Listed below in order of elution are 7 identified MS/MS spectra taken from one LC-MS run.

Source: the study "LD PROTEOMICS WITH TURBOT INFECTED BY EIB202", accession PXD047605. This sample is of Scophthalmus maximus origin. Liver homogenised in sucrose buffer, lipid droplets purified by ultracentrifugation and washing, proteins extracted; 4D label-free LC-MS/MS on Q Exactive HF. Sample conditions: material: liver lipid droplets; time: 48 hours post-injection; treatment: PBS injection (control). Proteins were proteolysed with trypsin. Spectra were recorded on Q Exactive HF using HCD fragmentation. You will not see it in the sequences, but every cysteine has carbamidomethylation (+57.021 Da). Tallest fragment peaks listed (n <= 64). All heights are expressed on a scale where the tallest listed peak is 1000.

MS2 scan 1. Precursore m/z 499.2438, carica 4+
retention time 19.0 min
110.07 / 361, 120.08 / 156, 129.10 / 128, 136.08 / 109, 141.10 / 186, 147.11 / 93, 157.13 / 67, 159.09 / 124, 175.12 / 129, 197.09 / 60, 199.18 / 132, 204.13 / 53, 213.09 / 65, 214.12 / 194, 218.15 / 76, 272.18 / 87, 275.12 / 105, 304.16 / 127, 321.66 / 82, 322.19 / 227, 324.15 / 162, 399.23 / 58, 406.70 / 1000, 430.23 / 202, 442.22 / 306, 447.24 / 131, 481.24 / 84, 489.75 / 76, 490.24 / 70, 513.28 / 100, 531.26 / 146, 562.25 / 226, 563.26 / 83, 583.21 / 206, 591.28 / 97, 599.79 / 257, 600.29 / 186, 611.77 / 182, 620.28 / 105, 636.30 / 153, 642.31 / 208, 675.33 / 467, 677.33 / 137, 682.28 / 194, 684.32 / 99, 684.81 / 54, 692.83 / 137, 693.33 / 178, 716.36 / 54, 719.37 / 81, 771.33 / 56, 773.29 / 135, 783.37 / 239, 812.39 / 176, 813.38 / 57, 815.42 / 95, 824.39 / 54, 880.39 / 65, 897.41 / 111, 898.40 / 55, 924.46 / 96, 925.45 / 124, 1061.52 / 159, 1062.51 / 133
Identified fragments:
642.31: y6
430.23: y4
611.77: b10-NH3++
129.10: y1-H2O
159.09: Imm-W
620.28: b10++
147.11: y1
563.26: b9++
321.66: y6++
218.15: y2
490.24: b8-NH3++
880.39: b15-NH3++
771.33: b6
716.36: b12-H2O++
Peptide: KPEDWDKPENIPDPDAK
Assignment confidence: 0.90
Also possible: none

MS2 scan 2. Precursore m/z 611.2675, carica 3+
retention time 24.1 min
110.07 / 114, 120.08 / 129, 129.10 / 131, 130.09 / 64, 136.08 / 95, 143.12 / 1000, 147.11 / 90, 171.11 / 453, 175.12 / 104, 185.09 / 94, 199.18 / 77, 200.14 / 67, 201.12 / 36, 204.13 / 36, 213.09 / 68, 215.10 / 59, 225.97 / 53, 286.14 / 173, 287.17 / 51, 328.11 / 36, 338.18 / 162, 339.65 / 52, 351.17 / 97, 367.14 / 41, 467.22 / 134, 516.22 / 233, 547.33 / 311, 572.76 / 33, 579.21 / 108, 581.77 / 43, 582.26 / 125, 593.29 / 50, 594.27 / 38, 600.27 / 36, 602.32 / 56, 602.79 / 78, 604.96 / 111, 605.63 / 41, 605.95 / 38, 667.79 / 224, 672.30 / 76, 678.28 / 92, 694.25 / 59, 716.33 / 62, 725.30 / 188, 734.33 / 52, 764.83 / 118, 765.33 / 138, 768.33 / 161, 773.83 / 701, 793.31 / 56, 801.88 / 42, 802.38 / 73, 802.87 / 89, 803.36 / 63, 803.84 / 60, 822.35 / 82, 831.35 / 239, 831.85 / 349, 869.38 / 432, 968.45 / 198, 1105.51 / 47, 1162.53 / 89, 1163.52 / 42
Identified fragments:
143.12: a2
773.83: y13++
171.11: b2
869.38: y6
831.85: y14++ iso1
831.35: y14++
516.22: y13+++
667.79: y11++
968.45: y7
725.30: y12++
286.14: b3
338.18: y2
768.33: y5
765.33: y13-H2O++ iso1
467.22: y3
582.26: y4
764.83: y13-H2O++
110.07: Imm-H
579.21: int(PDGDGH)
175.12: y1
136.08: Imm-Y
185.09: int(DP-CO)
1162.53: y9
822.35: y14-H2O++
213.09: int(DP)
215.10: int(VD)
1105.51: y8
581.77: y9++
367.14: int(GDGH)
201.12: int(VT)
328.11: int(DPD)
572.76: y9-H2O++
Peptide: AVDPDGDGHVTWDEYR
Assignment confidence: 0.99
Also possible: none

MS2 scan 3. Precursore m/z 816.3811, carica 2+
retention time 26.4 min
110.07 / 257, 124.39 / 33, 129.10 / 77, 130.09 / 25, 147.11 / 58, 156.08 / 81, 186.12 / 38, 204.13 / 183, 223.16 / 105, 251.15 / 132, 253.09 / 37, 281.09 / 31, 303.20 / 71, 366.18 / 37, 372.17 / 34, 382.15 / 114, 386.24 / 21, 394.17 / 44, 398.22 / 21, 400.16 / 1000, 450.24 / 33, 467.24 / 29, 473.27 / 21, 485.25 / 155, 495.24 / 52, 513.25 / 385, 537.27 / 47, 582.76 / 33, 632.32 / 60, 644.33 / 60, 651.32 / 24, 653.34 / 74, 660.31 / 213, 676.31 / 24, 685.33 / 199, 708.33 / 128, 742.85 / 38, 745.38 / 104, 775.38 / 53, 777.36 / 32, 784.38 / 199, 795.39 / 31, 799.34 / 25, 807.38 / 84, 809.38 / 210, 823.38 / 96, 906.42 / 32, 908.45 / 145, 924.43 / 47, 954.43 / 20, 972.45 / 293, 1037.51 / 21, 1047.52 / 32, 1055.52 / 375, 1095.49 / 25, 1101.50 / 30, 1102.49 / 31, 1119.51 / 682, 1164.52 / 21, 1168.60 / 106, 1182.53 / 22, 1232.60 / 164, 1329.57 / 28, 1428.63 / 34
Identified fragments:
400.16: b3
1119.51: y10
513.25: b4
1055.52: y10-CH4SO
972.45: y9
110.07: Imm-H
660.31: b5
809.38: y8
685.33: y12++
784.38: parent-CH4SO++
204.13: y2
1232.60: y11
485.25: a4
908.45: y9-CH4SO
251.15: int(HI)
708.33: y7
382.15: b3-H2O
1168.60: y11-CH4SO
223.16: int(HI-CO)
745.38: y8-CH4SO
823.38: b6
807.38: parent-H2O++
129.10: y1-H2O
653.34: y12-CH4SO++
303.20: y3
632.32: a5
644.33: y7-CH4SO
147.11: y1
495.24: b4-H2O
924.43: b7
537.27: y5
742.85: y13++
186.12: y2-H2O
253.09: int(DH)
366.18: int(DHI)
1428.63: b12
372.17: a3
450.24: y4
582.76: b10-H2O++
906.42: b7-H2O
1102.49: y10-NH3
1101.50: y10-H2O
1329.57: b11
130.09: y1-NH3
1095.49: b9
651.32: y6
1182.53: b10
1164.52: b10-H2O
473.27: y5-CH4SO
386.24: y4-CH4SO
398.22: int(HIF)
954.43: y9-H2O
Peptide: FDHIFYTGNSM[Oxidation]VGK
Assignment confidence: 0.99
Also possible: none

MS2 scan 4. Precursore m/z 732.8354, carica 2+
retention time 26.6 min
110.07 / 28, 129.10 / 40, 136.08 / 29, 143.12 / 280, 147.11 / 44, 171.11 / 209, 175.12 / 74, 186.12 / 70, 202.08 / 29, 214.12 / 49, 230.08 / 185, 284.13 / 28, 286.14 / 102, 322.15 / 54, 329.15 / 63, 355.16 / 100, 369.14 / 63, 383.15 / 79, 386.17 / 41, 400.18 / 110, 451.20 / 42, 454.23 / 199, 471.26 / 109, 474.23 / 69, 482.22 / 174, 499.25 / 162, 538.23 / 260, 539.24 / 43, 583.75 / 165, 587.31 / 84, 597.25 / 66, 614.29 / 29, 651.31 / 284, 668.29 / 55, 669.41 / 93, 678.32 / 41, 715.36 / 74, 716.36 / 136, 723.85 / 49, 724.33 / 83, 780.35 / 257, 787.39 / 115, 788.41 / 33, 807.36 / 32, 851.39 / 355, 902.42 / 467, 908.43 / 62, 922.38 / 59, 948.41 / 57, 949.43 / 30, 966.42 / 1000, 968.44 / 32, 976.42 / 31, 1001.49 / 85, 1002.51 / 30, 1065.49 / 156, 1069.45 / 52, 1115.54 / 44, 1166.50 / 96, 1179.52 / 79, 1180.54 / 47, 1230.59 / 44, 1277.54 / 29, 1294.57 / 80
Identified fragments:
966.42: y8
902.42: y8-CH4SO
851.39: y7
651.31: y5
143.12: a2
538.23: y4
780.35: y6
171.11: b2
230.08: int(DN)
482.22: b5-NH3
499.25: b5
1065.49: y9
716.36: y6-CH4SO
787.39: y7-CH4SO
400.18: b4
471.26: a5
286.14: b3
1001.49: y9-CH4SO
587.31: y5-CH4SO
383.15: b4-NH3
175.12: y1
186.12: int(NV-CO)
474.23: y4-CH4SO
597.25: b6-NH3
329.15: int(DNV)
948.41: y8-H2O
668.29: b7-NH3
322.15: y2
214.12: int(NV)
451.20: y3
202.08: int(DN-CO)
Peptide: GLDNVDAELSEM[Oxidation]R
Assignment confidence: 0.99
Also possible: none

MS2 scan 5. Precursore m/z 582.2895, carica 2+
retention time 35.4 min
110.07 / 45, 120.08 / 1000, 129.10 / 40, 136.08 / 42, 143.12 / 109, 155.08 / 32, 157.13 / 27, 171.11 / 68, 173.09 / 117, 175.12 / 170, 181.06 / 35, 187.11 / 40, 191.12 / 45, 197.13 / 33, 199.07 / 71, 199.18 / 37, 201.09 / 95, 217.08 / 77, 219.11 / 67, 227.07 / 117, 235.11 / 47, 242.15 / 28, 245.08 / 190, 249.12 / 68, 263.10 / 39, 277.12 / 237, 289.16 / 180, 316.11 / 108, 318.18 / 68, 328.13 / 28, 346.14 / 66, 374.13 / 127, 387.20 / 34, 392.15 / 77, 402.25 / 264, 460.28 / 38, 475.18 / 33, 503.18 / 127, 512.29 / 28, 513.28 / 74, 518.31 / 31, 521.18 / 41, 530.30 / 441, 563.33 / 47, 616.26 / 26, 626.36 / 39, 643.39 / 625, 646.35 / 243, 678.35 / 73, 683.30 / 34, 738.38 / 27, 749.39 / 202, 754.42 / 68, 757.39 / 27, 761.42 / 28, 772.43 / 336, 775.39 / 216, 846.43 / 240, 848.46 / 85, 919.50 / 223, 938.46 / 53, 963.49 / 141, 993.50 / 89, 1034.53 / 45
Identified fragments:
120.08: Imm-F
643.39: y5
530.30: y4
772.43: y6
402.25: y3
277.12: int(FE)
919.50: y7
245.08: b2
289.16: y2
175.12: y1
374.13: b3-H2O
503.18: b4-H2O
227.07: b2-H2O
217.08: a2
392.15: b3
513.28: y4-NH3
249.12: int(FE-CO)
754.42: y6-H2O
235.11: int(DF-CO)
1034.53: y8
521.18: b4
626.36: y5-NH3
263.10: int(DF)
242.15: int(LQ)
512.29: y4-H2O
616.26: b5-H2O
Peptide: EDFELQLNR
Assignment confidence: 0.99
Also possible: none

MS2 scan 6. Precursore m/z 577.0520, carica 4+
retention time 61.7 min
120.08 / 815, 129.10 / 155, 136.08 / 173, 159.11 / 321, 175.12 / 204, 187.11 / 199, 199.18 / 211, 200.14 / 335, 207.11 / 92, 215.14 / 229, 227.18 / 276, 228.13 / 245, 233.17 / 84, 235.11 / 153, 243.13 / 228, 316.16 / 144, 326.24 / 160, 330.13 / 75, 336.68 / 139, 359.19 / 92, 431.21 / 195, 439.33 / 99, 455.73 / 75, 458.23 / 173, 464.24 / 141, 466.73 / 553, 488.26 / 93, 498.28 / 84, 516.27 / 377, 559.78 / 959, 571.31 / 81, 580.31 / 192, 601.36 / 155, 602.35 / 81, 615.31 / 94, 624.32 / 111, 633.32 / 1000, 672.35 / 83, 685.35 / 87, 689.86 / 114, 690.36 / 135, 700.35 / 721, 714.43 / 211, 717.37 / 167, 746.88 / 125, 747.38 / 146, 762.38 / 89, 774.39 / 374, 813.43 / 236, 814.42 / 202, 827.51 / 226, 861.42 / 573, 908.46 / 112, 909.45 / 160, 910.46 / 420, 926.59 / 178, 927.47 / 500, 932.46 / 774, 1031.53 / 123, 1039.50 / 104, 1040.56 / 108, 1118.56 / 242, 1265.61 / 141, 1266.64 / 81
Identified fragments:
633.32: y11++
559.78: y10++
120.08: Imm-F
932.46: y8
700.35: b6
861.42: y7
466.73: y8++
927.47: b8
910.46: y16++
516.27: y9++
774.39: y6
200.14: int(IN-CO)
159.11: int(SV-CO)
228.13: int(IN)
1118.56: y10
813.43: b7
215.14: a2
243.13: b2
175.12: y1
187.11: int(SV)
431.21: y7++
580.31: y4
458.23: y8-NH3++
136.08: Imm-Y
717.37: y5
235.11: int(FS)
747.38: y13++ iso1
464.24: b8++
1265.61: y11
746.88: y13++
1031.53: y9
689.86: y12++
624.32: y11-H2O++
1040.56: b9
359.19: y5++
207.11: int(FS-CO)
672.35: a6
455.73: b8-NH3++
Peptide: LEKDDVINIFSVASGHLYER
Assignment confidence: 0.99
Also possible: none
Probably co-isolated: LLVILLQANR (2+, m/z 576.88): b2 227.18, b3 326.24, b4 439.33, y4 488.26, y7 827.51

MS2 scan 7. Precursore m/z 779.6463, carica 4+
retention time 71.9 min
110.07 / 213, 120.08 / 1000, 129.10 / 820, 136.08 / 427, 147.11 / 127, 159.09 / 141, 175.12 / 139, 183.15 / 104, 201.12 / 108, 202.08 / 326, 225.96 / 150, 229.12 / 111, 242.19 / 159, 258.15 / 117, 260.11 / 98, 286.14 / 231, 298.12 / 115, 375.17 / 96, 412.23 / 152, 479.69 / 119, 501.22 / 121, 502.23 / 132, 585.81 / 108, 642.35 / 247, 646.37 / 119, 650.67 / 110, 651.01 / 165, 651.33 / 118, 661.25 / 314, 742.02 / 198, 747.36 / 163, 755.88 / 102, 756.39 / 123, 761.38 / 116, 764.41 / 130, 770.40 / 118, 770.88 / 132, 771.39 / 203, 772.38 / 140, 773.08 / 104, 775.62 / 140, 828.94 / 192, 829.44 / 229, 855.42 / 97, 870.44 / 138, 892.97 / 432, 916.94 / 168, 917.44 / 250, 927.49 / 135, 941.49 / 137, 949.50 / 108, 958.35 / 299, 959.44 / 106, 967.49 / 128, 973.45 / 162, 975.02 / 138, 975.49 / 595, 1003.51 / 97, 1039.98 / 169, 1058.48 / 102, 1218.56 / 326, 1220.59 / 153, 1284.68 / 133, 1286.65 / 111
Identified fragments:
120.08: Imm-F
129.10: y1-H2O
892.97: b15++
1218.56: y11
917.44: y16++ iso1
642.35: b11++
829.44: b14++ iso1
110.07: Imm-H
771.39: y7
828.94: b14++
916.94: y16++
242.19: b2
412.23: y4
502.23: int(PFEQ)
764.41: b13++
147.11: y1
258.15: y3-NH3
585.81: b10++
949.50: b16++
Peptide: LKVDEFVTHTLPFEQINEGFDLMHAGK
Assignment confidence: 0.90
Also possible: none